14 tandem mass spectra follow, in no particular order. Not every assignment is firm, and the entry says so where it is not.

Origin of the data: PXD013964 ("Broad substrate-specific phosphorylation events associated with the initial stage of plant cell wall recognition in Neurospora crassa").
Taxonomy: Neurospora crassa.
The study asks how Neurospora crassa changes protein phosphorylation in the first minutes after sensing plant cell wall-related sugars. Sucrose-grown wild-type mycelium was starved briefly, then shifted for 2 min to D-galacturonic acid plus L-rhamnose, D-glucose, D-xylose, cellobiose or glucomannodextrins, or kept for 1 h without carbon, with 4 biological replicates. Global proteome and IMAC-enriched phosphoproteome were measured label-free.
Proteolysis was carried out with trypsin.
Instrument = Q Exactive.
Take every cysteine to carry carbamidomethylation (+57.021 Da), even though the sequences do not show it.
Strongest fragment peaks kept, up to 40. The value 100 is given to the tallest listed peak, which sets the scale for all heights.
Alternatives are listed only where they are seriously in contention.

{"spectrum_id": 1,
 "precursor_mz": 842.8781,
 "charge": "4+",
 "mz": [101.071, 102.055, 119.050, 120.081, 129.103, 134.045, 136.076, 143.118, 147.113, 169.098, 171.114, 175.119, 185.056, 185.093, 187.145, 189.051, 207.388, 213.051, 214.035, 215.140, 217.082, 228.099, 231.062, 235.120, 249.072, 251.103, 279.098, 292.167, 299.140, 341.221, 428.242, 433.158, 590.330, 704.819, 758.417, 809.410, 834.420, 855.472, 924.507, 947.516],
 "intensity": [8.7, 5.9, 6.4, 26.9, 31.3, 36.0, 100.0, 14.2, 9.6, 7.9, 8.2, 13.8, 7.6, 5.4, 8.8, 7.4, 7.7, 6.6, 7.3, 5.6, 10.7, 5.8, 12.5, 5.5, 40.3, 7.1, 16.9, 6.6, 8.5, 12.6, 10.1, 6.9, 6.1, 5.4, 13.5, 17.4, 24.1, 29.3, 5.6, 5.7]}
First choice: TDTDPFGPDDSLTGSAILGGAQDNS(ph)PPASSLQR selected as M+1
Certainty: 45%
Competing matches: TDTDPFGPDDS(ph)LTGSAILGGAQDNSPPASSLQR selected as M+1 (prob. 5%)
The peaks do not settle the modification site.
What each peak is for the first candidate: {"y1": 175.119, "y5": 590.330, "y7": 758.417, "y8": 855.472, "y8++": 428.242, "b2": 217.082, "b4": 433.158, "y9-H3PO4": 924.507, "internal ILGG": 341.221, "Q immonium": 101.071, "F immonium": 120.081}

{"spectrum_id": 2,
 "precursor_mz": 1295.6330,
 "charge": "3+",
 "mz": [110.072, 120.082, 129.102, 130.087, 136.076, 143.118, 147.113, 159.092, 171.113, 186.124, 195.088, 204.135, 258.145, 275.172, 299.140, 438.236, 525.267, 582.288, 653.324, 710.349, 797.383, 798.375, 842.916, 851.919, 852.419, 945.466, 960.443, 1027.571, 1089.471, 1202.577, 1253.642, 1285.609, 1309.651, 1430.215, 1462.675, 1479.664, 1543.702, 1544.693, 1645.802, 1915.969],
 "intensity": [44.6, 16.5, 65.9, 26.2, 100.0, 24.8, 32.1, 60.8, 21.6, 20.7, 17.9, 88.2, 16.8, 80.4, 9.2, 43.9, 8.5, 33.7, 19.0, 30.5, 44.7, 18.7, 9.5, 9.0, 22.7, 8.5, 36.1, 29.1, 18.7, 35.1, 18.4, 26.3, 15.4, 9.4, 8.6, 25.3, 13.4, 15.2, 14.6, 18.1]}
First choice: GLSWGGSLIRPEATGYGLVYYVGHM(ox)LEYSGAGSYAGK selected as M+2
Certainty: 95%
Formula: C177H260N44O53S
Explained intensity: 82%
What each peak is: {"y1": 147.113, "y2": 204.135, "y3": 275.172, "y4": 438.236, "y5": 525.267, "y6": 582.288, "y7": 653.324, "y8": 710.349, "y9": 797.383, "y10": 960.443, "y12": 1202.577, "y15": 1543.702, "b2": 171.113, "b3": 258.145, "b10": 1027.571, "y1-H2O": 129.102, "y1-NH3": 130.087, "y2-H2O": 186.124, "y13-CH4SO": 1285.609, "b17-H2O++": 842.916, "a2": 143.118, "internal GH": 195.088, "H immonium": 110.072, "Y immonium": 136.076, "W immonium": 159.092, "y15 M+1": 1544.693}

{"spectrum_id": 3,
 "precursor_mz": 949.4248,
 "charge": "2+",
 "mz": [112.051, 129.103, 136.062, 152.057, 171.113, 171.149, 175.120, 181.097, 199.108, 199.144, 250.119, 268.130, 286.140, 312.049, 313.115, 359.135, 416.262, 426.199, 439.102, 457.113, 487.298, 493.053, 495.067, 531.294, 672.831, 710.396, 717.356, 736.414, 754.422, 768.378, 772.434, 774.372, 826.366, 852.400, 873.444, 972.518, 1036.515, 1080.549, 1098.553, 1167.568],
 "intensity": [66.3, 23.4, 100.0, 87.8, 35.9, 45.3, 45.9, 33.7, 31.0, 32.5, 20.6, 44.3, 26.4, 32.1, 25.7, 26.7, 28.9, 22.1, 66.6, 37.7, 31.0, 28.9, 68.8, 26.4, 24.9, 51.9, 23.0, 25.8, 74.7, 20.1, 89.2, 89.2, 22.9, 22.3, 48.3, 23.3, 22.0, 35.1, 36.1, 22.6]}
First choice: TGSPTSTS(ph)PNDPTSAGAIR selected as M+1
Certainty: 70%
Competing matches: TGSPTS(ph)TSPNDPTSAGAIR selected as M+1 (prob. 5%)
The peaks do not settle the modification site.
What each peak is for the first candidate: {"y1": 175.120, "y4": 416.262, "y5": 487.298, "y8": 772.434, "y11": 1098.553, "y16++": 826.366, "y8-H2O": 754.422, "y11-H2O": 1080.549, "y12-H3PO4": 1167.568, "b5-H2O": 426.199, "internal SPT-H2O": 268.130, "internal SPT": 286.140}

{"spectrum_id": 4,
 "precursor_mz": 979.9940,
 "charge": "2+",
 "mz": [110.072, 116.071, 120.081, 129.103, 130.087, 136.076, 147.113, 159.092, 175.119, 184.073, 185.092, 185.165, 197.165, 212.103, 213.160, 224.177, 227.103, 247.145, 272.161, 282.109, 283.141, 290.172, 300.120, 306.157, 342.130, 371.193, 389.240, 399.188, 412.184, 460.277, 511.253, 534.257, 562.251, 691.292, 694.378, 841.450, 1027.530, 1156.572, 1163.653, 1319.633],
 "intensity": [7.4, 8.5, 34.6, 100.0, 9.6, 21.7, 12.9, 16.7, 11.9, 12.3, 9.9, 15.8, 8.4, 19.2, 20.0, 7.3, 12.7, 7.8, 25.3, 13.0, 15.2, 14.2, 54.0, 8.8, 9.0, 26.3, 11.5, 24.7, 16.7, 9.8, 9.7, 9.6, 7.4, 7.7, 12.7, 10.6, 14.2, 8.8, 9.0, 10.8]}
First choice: KLPSDVYEWFSFAVE(me)K
Certainty: 90%
Formula: C95H135N19O26
Mass error: -4.7 ppm
Explained intensity: 64%
What each peak is: {"y1": 147.113, "y2": 290.172, "y3": 389.240, "y4": 460.277, "y6": 694.378, "y7": 841.450, "y8": 1027.530, "y9": 1156.572, "y10": 1319.633, "y1-H2O": 129.103, "y1-NH3": 130.087, "y2-H2O": 272.161, "b2-H2O": 224.177, "internal PSD-H2O": 282.109, "internal PSD": 300.120, "internal PSDV": 399.188, "internal PSDVY": 562.251, "internal PSDVYE": 691.292, "F immonium": 120.081, "Y immonium": 136.076, "W immonium": 159.092}

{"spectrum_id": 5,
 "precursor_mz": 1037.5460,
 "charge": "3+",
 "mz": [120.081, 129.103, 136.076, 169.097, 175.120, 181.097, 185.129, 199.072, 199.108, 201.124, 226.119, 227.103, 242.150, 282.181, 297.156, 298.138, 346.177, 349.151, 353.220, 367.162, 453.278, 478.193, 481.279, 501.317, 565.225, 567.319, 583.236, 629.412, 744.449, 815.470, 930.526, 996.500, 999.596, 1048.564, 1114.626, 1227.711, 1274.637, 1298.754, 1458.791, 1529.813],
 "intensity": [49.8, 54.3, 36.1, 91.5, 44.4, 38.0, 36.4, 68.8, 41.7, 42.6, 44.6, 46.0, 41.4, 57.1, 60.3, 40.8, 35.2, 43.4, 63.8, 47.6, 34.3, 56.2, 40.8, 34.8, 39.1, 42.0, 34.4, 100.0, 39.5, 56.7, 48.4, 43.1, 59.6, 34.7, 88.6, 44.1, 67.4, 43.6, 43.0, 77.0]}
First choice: QPASESLLTSPEAGLVACALDALADKGAVVR selected as M+1
Certainty: 90%
Formula: C133H225N37O46S
Explained intensity: 62%
What each peak is: {"y1": 175.120, "y5": 501.317, "y6": 629.412, "y7": 744.449, "y8": 815.470, "y10": 999.596, "y11": 1114.626, "y12": 1227.711, "y13": 1298.754, "y14": 1458.791, "y15": 1529.813, "y21++": 1048.564, "b2": 226.119, "b3": 297.156, "b4-NH3": 367.162, "b6-NH3": 583.236, "b10-H2O": 996.500, "internal PA": 169.097, "internal AL": 185.129, "internal PE-CO": 199.108, "internal SL": 201.124, "internal PE": 227.103, "internal AGL": 242.150, "internal PEAGLV": 567.319}

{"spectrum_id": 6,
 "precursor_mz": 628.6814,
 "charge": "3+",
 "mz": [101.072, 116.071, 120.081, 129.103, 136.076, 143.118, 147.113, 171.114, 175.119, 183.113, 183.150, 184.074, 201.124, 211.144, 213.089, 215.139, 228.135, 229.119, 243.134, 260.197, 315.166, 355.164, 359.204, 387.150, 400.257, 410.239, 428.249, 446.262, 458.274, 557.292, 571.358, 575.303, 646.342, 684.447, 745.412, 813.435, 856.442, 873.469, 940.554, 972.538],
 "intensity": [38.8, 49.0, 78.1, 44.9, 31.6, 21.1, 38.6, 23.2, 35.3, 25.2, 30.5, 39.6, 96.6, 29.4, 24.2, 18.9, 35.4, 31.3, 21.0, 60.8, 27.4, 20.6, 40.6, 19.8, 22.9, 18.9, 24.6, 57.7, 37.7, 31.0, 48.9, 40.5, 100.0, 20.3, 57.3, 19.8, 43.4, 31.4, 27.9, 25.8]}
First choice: IGSGLIEE(me)VVQVAEGELK
Certainty: 45%
Competing matches: IGSGLIE(me)EVVQVAEGELK (prob. 45%)
The peaks do not settle the modification site.
What each peak is for the first candidate: {"y1": 147.113, "y2": 260.197, "y4": 446.262, "y5": 575.303, "y6": 646.342, "y7": 745.412, "y8": 873.469, "y9": 972.538, "b2": 171.114, "b4": 315.166, "b5": 428.249, "b8": 813.435, "y1-H2O": 129.103, "y5-H2O": 557.292, "y8-NH3": 856.442, "b5-H2O": 410.239, "a2": 143.118, "a5": 400.257, "internal IE-CO": 215.139, "internal VQ": 228.135, "internal IE": 243.134, "internal AEGE": 387.150, "Q immonium": 101.072}

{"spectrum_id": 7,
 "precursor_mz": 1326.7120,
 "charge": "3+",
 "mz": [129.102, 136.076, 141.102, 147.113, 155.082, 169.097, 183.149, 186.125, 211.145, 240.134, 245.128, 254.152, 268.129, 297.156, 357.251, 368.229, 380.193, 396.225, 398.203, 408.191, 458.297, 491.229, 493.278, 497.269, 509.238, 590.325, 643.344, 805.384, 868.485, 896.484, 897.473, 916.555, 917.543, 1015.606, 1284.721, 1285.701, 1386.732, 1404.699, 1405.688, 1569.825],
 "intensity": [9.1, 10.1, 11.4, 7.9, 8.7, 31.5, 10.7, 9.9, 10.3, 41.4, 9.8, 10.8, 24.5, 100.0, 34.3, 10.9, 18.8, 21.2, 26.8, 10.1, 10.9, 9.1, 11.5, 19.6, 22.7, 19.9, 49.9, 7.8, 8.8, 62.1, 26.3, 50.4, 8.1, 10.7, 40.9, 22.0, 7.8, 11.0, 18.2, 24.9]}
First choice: KTSSPAAPGVPFYTPAQVPAAGTPLPSTPGDVPTLFTPLK selected as M+2
Certainty: 85%
Formula: C185H287N43O54
Explained intensity: 70%
What each peak is: {"y1": 147.113, "y3": 357.251, "y4": 458.297, "y8": 916.555, "y9": 1015.606, "y12": 1284.721, "y15": 1569.825, "b7": 643.344, "b10": 896.484, "b11++": 497.269, "b14": 1404.699, "y1-H2O": 129.102, "b14-H2O": 1386.732, "a10": 868.485, "internal PAA": 240.134, "internal PGV": 254.152, "internal PAQ": 297.156, "internal PAQV": 396.225, "internal TPAQ": 398.203, "internal PFY": 408.191, "internal PAQVP": 493.278, "internal PFYT": 509.238, "Y immonium": 136.076}

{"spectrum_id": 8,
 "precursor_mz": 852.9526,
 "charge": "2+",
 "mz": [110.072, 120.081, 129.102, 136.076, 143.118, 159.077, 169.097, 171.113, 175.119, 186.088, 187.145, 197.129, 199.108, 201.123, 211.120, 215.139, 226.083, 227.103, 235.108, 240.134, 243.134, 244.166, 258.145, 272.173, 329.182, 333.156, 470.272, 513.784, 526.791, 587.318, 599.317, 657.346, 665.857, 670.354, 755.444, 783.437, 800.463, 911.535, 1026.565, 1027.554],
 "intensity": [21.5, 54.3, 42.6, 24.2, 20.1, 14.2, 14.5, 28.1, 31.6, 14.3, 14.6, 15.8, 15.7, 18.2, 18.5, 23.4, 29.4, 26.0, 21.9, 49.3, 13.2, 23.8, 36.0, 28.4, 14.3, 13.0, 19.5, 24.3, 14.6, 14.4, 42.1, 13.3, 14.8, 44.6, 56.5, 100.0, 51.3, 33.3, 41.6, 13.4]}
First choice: ARVE(me)EALKDFNAAGTV
Certainty: 30%
What each peak is: {"b4": 470.272, "b5": 599.317, "b6": 670.354, "b7": 783.437, "b8": 911.535, "b9": 1026.565, "b9++": 513.784, "b10++": 587.318, "y2-H2O": 201.123, "y3-H2O": 258.145, "y4-H2O": 329.182, "b2-NH3": 211.120, "a7": 755.444, "internal GT": 159.077, "internal NA": 186.088, "internal VE(me)-CO": 215.139, "internal VE(me)": 243.134, "internal FNA": 333.156, "F immonium": 120.081}

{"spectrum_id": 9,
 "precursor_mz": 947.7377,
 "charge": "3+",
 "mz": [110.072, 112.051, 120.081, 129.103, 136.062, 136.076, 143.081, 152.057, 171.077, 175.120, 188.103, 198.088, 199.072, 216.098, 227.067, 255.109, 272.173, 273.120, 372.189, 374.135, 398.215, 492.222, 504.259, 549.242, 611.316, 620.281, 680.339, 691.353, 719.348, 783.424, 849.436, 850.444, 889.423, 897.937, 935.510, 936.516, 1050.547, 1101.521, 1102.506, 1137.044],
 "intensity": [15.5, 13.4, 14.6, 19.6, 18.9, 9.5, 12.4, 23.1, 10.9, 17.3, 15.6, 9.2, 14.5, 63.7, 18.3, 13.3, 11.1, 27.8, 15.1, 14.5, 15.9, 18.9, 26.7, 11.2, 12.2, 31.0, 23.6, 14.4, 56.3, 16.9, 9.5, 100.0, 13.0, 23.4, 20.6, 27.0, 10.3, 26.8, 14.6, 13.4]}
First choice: NTGVAPSSASQYSRDEAAS(ph)PLS(ph)PTMR selected as M+1
Certainty: 40%
What each peak is: {"y1": 175.120, "y4": 504.259, "b2": 216.098, "b3": 273.120, "b4": 372.189, "y7-H3PO4": 783.424, "b2-H2O": 198.088, "b2-NH3": 199.072, "b3-H2O": 255.109, "a2": 188.103, "Y immonium": 136.076}

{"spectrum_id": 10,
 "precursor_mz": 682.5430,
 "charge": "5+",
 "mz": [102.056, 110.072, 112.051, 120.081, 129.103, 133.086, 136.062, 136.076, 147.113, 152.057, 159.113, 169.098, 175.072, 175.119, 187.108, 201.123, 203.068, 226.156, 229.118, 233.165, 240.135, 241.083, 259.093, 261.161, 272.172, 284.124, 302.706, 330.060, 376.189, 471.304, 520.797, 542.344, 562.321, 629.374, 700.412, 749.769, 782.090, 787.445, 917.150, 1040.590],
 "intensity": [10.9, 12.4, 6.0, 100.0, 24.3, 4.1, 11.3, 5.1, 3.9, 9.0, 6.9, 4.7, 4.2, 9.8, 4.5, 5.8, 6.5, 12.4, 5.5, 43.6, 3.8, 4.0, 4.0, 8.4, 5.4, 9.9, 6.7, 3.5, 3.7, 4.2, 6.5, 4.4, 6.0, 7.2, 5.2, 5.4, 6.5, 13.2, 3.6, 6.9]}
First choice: FLDSVEEEDPKTGLGTSRPKT(ph)PGVSASAAKPR selected as M+1
Certainty: 70%
Competing matches: FLDS(ph)VEEEDPKTGLGTSRPKTPGVSASAAKPR selected as M+1 (prob. 10%); FLDSVEEEDPKTGLGTS(ph)RPKTPGVSASAAKPR selected as M+1 (prob. 5%)
The peaks do not settle the modification site.
What each peak is for the first candidate: {"y1": 175.119, "y2": 272.172, "y4": 471.304, "y5": 542.344, "y6": 629.374, "y7": 700.412, "y8": 787.445, "y11": 1040.590, "y11++": 520.797, "y23+++": 782.090, "b2": 261.161, "b3": 376.189, "y12-H3PO4++": 562.321, "a2": 233.165, "internal SV-CO": 159.113, "internal SV-H2O": 169.098, "internal DS-CO": 175.072, "internal SV": 187.108, "internal LD-CO": 201.123, "internal DS": 203.068, "internal PK": 226.156, "internal LD": 229.118, "internal EE-H2O": 241.083, "internal EE": 259.093, "E immonium": 102.056, "F immonium": 120.081}

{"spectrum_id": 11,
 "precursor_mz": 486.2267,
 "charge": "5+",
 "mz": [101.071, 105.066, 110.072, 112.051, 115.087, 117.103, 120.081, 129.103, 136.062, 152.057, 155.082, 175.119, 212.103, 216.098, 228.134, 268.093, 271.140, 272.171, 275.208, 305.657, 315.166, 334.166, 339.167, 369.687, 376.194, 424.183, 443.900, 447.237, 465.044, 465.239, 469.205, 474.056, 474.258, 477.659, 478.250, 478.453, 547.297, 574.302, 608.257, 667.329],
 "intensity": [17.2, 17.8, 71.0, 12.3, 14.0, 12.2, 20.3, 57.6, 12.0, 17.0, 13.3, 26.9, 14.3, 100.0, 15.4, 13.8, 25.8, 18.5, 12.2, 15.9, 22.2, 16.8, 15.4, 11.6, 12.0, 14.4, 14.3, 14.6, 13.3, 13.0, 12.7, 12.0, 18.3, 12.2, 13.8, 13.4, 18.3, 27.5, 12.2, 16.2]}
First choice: EAVHSDNSAQHGAPEGTAGPHNSR selected as M+1
Certainty: 55%
What each peak is: {"y1": 175.119, "y3": 376.194, "y5++": 305.657, "y6": 667.329, "y6++": 334.166, "y7++": 369.687, "b12-H2O++": 608.257, "Q immonium": 101.071, "H immonium": 110.072}

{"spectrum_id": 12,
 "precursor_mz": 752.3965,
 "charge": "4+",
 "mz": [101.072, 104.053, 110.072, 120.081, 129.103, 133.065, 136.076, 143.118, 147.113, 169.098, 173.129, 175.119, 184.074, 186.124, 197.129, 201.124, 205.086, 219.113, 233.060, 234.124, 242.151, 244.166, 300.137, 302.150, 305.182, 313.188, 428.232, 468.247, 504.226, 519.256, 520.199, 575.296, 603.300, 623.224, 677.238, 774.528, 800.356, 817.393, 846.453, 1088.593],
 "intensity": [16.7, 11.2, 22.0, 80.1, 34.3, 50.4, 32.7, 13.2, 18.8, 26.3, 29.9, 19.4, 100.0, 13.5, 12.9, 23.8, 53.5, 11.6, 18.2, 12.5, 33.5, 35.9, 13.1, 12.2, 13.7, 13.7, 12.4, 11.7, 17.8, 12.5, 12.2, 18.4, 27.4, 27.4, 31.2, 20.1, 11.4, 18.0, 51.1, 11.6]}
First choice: AGLYNPSNPSTGAIQIAFATALPAMFGVPK selected as M+2
Certainty: 55%
What each peak is: {"y1": 147.113, "y2": 244.166, "y8": 846.453, "b3": 242.151, "b5": 519.256, "b8": 817.393, "y1-H2O": 129.103, "b8-NH3": 800.356, "a2": 101.072, "internal PAM": 300.137, "internal AIQ": 313.188, "internal PAMFG": 504.226, "internal PAMFGV": 603.300, "M immonium": 104.053, "F immonium": 120.081, "Y immonium": 136.076}

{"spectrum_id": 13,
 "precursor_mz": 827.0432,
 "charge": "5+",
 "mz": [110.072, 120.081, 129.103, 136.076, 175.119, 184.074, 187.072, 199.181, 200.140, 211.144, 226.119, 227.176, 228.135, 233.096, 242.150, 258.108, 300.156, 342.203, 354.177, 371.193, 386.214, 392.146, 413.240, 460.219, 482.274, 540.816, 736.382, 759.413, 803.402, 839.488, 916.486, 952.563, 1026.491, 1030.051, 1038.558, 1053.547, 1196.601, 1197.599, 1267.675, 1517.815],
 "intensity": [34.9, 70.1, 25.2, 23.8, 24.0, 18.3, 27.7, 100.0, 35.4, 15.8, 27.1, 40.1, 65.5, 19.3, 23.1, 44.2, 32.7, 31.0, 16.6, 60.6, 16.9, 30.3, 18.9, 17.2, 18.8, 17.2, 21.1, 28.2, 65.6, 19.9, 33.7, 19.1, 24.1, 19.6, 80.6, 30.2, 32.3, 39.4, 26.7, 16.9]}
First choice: IIDAAPQGAKPLFIQFEDVPTNFVHLTLHIGTSATPNR selected as M+2
Certainty: 80%
Competing matches: IIDAAPQGAKPLFIQ(deam)FEDVPTNFVHLTLHIGTSATPNR selected as M+1 (prob. 5%)
Deamidation and a 13C precursor both add about 1 Da.
What each peak is for the first candidate: {"y1": 175.119, "y3": 386.214, "y8": 803.402, "y9": 916.486, "y10": 1053.547, "y12": 1267.675, "y14": 1517.815, "y14++": 759.413, "y19++": 1038.558, "b2": 227.176, "b3": 342.203, "b4": 413.240, "a2": 199.181, "internal DA": 187.072, "internal AK": 200.140, "internal PL": 211.144, "internal PQ": 226.119, "internal IQ": 242.150, "internal DAA": 258.108, "internal IDA": 300.156, "internal APQG": 354.177, "internal IDAA": 371.193, "internal FED": 392.146, "internal PTNF": 460.219, "internal PQGAK": 482.274, "H immonium": 110.072, "F immonium": 120.081}

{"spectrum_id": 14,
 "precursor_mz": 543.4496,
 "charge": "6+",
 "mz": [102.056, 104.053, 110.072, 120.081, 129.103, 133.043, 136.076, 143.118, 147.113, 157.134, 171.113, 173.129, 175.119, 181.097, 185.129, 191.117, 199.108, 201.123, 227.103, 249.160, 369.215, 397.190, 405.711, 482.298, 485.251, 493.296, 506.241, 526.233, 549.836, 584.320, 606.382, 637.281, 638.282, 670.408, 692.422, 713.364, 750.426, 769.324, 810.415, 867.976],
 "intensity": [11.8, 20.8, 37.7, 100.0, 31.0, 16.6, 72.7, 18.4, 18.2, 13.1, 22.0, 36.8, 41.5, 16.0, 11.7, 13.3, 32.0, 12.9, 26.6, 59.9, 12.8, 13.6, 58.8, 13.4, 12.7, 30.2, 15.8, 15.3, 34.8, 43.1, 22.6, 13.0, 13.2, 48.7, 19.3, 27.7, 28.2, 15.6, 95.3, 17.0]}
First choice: LPTVAADDAETDHAISFCGAILHRPHLAVR selected as M+2
Certainty: 90%
Formula: C142H225N43O43S
Explained intensity: 36%
What each peak is: {"y1": 175.119, "y6": 692.422, "y8++": 493.296, "y9++": 549.836, "y10++": 606.382, "y12++": 670.408, "y13++": 750.426, "b5": 482.298, "internal PTVA": 369.215, "E immonium": 102.056, "H immonium": 110.072, "F immonium": 120.081, "C(cam) immonium": 133.043}